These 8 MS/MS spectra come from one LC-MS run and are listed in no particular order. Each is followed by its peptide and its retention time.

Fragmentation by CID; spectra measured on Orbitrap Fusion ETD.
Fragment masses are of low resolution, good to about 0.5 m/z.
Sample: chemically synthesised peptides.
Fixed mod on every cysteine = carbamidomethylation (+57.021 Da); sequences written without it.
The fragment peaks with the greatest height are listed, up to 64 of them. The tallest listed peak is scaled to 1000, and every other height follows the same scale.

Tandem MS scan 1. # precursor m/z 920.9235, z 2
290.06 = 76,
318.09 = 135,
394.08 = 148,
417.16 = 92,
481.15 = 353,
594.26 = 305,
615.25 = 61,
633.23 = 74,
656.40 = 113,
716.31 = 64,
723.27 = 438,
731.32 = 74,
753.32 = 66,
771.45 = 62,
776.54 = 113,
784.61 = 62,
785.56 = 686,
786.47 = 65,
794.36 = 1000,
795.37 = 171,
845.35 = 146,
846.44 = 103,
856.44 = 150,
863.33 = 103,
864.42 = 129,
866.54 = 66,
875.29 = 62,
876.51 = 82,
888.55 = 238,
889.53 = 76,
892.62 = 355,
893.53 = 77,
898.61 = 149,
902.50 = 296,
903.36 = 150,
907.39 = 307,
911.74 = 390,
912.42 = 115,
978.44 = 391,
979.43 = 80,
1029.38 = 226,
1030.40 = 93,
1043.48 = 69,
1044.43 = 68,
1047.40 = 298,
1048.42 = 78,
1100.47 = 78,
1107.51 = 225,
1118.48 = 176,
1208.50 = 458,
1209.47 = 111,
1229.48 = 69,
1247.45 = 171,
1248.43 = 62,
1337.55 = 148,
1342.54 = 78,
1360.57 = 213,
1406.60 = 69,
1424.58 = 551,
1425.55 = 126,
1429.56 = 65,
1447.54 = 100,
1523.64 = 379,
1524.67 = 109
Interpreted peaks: 394.08 y_3; 481.15 y_4; 594.26 y_5; 723.27 y_6; 794.36 y_7; 907.39 y_8; 978.44 y_9; 1107.51 y_10; 1208.50 y_11; 1337.55 y_12; 1424.58 y_13; 1523.64 y_14; 318.09 b_2; 417.16 b_3; 633.23 b_5; 863.33 b_7; 1047.40 b_9; 1118.48 b_10; 1247.45 b_11; 1360.57 b_12; 1447.54 b_13; 1406.60 y_13-H2O; 753.32 y_14-H2O++; 615.25 b_5-H2O; 716.31 b_6-H2O; 845.35 b_7-H2O; 1029.38 b_9-H2O; 1100.47 b_10-H2O; 1229.48 b_11-H2O; 1342.54 b_12-H2O; 1429.56 b_13-H2O; 290.06 a_2; 911.74 parent-H2O++; 795.37 y_7 13C; 846.44 b_7-H2O 13C; 979.43 y_9 13C; 1030.40 b_9-H2O 13C; 1048.42 b_9 13C; 1209.47 y_11 13C; 1248.43 b_11 13C; 1425.55 y_13 13C; 1524.67 y_14 13C
Sequence: WMVSETEAIAELSCSK, probability 0.99
Retention time: 45.0 min

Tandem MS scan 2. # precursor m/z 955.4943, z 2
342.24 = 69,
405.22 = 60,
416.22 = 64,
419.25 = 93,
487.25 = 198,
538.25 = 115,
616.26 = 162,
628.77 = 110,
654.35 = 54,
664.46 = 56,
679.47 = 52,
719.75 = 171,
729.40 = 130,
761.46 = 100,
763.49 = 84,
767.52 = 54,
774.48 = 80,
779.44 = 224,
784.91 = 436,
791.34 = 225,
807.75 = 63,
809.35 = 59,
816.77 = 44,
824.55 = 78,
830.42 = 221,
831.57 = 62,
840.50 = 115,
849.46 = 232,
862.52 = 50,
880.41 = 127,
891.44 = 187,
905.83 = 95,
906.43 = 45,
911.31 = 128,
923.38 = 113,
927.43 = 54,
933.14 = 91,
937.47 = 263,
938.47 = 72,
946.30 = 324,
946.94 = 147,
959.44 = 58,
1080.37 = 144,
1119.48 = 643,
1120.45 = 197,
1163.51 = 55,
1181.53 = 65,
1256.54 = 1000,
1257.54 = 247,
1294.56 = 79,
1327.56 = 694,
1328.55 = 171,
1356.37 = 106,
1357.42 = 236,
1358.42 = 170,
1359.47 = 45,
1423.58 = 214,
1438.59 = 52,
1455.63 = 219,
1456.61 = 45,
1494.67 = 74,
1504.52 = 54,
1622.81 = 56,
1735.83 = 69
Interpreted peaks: 416.22 y_3; 487.25 y_4; 616.26 y_5; 729.40 y_6; 830.42 y_7; 959.44 y_8; 1119.48 y_9; 1256.54 y_10; 628.77 y_10++; 1327.56 y_11; 664.46 y_11++; 1455.63 y_12; 784.91 y_13++; 849.46 y_14++; 905.83 y_15++; 342.24 b_3; 654.35 b_6; 791.34 b_7; 1080.37 b_9; 1181.53 b_10; 1294.56 b_11; 1423.58 b_12; 1494.67 b_13; 1622.81 b_14; 1735.83 b_15; 1438.59 y_12-NH3; 840.50 y_14-H2O++; 774.48 b_7-NH3; 1163.51 b_10-H2O; 763.49 a_7; 923.38 a_8; 946.30 parent-H2O++; 831.57 y_7 13C; 1120.45 y_9 13C; 1257.54 y_10 13C; 1328.55 y_11 13C; 1456.61 y_12 13C
Sequence: VLELQAHCETLEAQLR, probability 0.99
Retention time: 35.3 min

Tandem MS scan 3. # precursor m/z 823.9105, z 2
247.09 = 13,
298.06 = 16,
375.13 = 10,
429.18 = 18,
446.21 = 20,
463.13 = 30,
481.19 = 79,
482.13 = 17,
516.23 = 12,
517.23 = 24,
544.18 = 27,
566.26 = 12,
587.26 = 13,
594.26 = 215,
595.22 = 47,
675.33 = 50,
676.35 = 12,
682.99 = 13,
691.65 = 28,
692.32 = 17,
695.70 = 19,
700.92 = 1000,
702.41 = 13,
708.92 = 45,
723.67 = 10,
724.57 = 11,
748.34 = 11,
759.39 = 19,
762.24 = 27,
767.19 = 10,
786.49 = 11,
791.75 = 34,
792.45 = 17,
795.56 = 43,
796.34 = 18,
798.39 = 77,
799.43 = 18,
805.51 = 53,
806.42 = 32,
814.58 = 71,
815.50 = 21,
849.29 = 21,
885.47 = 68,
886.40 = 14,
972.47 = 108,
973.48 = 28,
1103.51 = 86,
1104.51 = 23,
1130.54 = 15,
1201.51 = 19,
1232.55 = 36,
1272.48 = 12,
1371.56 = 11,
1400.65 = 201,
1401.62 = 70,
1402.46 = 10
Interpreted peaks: 375.13 y_3; 446.21 y_4; 517.23 y_5; 798.39 y_8; 885.47 y_9; 972.47 y_10; 1103.51 y_11; 1232.55 y_12; 1400.65 y_14; 700.92 y_14++; 544.18 b_5; 675.33 b_6; 762.24 b_7; 849.29 b_8; 1201.51 b_12; 1371.56 b_14; 676.35 b_6 13C; 799.43 y_8 13C; 886.40 y_9 13C; 973.48 y_10 13C; 1104.51 y_11 13C; 1401.62 y_14 13C
Sequence: M[+15.9949]VPAEMSSPALAAVEK, probability 0.99
Retention time: 35.6 min

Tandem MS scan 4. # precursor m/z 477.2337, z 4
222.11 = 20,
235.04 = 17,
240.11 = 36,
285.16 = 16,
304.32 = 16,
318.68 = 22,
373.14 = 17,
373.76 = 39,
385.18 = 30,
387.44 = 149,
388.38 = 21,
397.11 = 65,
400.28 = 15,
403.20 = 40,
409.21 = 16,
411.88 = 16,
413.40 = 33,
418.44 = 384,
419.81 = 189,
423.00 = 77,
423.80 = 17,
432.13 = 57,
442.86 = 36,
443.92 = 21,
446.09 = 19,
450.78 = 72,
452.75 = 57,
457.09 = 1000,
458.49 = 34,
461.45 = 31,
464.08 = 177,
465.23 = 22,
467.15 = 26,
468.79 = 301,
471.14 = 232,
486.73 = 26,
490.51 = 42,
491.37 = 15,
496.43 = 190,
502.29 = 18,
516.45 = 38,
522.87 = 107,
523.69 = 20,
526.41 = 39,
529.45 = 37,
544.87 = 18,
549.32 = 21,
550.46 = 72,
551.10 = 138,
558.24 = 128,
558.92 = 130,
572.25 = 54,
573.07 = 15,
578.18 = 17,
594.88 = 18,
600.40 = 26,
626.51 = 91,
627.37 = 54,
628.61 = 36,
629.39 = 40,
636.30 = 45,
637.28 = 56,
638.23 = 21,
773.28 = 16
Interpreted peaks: 432.13 y_3; 522.87 y_9++; 418.44 y_11+++; 464.08 y_12+++; 496.43 y_13+++; 551.10 y_4-H2O; 240.11 b_2-NH3; 636.30 b_5-H2O; 637.28 b_5-NH3; 387.44 y_6++ or b_6-H2O++; 558.24 y_10++ or b_10-H2O++; 638.23 b_5-NH3 13C
Sequence: QKYPHHASAIM[+15.9949]GHQER, probability 0.99
Retention time: 9.0 min

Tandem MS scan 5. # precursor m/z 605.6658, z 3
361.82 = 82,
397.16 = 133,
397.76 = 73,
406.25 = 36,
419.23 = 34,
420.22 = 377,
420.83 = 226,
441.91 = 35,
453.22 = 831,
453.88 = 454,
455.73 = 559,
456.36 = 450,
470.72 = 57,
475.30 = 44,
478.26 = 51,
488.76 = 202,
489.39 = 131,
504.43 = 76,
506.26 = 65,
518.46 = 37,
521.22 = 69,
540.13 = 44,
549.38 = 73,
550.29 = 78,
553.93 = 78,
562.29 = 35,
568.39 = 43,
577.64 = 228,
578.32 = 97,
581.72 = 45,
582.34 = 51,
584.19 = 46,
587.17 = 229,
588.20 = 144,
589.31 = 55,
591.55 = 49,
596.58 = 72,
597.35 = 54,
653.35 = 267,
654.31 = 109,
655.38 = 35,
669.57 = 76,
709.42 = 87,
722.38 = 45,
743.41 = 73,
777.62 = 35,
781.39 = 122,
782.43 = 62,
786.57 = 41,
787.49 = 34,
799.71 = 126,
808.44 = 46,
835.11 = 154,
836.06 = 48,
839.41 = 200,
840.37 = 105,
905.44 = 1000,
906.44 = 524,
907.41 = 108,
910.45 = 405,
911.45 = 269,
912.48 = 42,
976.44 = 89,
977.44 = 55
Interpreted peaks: 478.26 y_4; 549.38 y_5; 709.42 y_6; 808.44 y_7; 905.44 y_8; 453.22 y_8++; 976.44 y_9; 488.76 y_9++; 581.72 y_10++; 506.26 b_5; 653.35 b_6; 420.22 b_7++; 910.45 b_8; 455.73 b_8++; 504.43 b_9++; 553.93 b_10++; 799.71 b_14++; 835.11 b_15++; 839.41 b_7 or y_15++; 654.31 b_6 13C; 906.44 y_8 13C; 911.45 b_8 13C; 977.44 y_9 13C
Sequence: HLIAAFWAPVCAFLAK, probability 0.99
Retention time: 57.8 min

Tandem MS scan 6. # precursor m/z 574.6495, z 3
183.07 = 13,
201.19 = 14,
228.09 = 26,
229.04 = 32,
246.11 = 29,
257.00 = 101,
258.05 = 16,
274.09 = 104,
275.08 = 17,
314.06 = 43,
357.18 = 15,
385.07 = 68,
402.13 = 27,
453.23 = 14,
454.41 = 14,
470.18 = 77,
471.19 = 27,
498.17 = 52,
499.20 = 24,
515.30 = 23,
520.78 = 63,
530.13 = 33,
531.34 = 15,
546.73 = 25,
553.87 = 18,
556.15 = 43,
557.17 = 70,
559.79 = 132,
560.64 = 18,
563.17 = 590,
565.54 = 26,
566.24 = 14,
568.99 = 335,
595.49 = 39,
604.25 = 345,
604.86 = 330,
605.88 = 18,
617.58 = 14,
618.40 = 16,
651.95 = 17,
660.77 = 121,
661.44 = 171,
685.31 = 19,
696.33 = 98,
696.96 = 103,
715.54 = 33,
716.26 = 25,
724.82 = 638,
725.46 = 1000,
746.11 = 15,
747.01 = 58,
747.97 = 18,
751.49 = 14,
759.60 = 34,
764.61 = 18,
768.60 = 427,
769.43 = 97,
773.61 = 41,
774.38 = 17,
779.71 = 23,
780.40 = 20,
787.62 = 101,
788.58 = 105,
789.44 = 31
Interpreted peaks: 604.25 y_11++; 660.77 y_12++; 696.33 y_13++; 724.82 y_14++; 768.60 y_15++; 274.09 b_2; 402.13 b_4; 515.30 b_5; 788.58 b_15++; 780.40 y_7-H2O; 246.11 a_2; 568.99 parent-H2O+++
Sequence: WSGALPLQALGSHKEK, probability 0.99
Retention time: 34.2 min

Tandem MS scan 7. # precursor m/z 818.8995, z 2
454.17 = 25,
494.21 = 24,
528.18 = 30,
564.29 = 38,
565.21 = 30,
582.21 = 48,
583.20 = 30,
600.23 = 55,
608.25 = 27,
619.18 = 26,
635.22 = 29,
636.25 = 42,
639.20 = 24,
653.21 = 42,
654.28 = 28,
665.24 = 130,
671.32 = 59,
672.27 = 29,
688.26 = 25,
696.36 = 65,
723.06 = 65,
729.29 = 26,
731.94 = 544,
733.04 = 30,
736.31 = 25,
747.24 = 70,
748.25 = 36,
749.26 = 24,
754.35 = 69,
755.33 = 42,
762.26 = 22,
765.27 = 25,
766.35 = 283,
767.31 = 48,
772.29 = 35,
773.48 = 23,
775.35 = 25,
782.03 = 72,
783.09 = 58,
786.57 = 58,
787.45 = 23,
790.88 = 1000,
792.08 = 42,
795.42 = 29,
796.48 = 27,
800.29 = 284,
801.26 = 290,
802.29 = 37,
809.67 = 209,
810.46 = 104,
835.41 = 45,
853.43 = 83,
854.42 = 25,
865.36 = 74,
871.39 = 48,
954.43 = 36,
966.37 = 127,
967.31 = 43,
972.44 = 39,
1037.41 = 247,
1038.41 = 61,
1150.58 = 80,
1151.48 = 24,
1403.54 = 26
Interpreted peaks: 494.21 y_4; 608.25 y_5; 665.24 y_6; 766.35 y_7; 865.36 y_8; 966.37 y_9; 1037.41 y_10; 1150.58 y_11; 731.94 y_14++; 775.35 y_15++; 600.23 b_6; 671.32 b_7; 772.29 b_8; 871.39 b_9; 972.44 b_10; 1403.54 b_14; 582.21 b_6-H2O; 653.21 b_7-H2O; 754.35 b_8-H2O; 853.43 b_9-H2O; 954.43 b_10-H2O; 809.67 parent-H2O++; 672.27 b_7 13C; 767.31 y_7 13C; 967.31 y_9 13C; 1038.41 y_10 13C; 1151.48 y_11 13C
Sequence: SSPSQIATVTGNMESK, probability 0.99
Retention time: 28.9 min

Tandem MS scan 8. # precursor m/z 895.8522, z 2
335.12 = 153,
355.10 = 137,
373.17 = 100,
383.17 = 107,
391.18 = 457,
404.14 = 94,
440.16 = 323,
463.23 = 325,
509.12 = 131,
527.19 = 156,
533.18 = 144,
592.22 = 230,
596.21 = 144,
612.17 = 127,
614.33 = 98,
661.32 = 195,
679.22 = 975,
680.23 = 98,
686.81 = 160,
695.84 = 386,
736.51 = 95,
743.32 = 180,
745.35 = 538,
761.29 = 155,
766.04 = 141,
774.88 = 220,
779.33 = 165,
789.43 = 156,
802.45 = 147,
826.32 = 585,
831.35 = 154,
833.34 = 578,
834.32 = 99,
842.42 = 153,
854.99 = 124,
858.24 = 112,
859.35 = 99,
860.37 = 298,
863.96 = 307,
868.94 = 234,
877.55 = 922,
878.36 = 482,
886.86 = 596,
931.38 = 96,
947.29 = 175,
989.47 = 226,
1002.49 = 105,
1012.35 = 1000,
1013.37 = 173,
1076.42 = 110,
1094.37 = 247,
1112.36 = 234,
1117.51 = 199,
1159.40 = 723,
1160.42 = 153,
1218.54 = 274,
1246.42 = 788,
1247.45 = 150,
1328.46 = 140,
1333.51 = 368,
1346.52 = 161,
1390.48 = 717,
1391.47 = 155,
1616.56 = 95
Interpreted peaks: 335.12 y_2; 463.23 y_3; 592.22 y_4; 679.22 y_5; 826.32 y_6; 1012.35 y_8; 1159.40 y_9; 1246.42 y_10; 1333.51 y_11; 1390.48 y_12; 695.84 y_12++; 745.35 y_13++; 831.35 y_15++; 779.33 b_8; 1112.36 b_11; 1328.46 b_13; 1616.56 b_15; 661.32 y_5-H2O; 383.17 b_4-H2O; 440.16 b_5-H2O; 527.19 b_6-H2O; 761.29 b_8-H2O; 947.29 b_10-H2O; 1094.37 b_11-H2O; 373.17 a_4; 886.86 parent-H2O++; 680.23 y_5 13C; 1013.37 y_8 13C; 1160.42 y_9 13C; 1247.45 y_10 13C; 1391.47 y_12 13C
Sequence: EGDVGSSFDAM[+15.9949]SEQCR, probability 0.99
Retention time: 22.7 min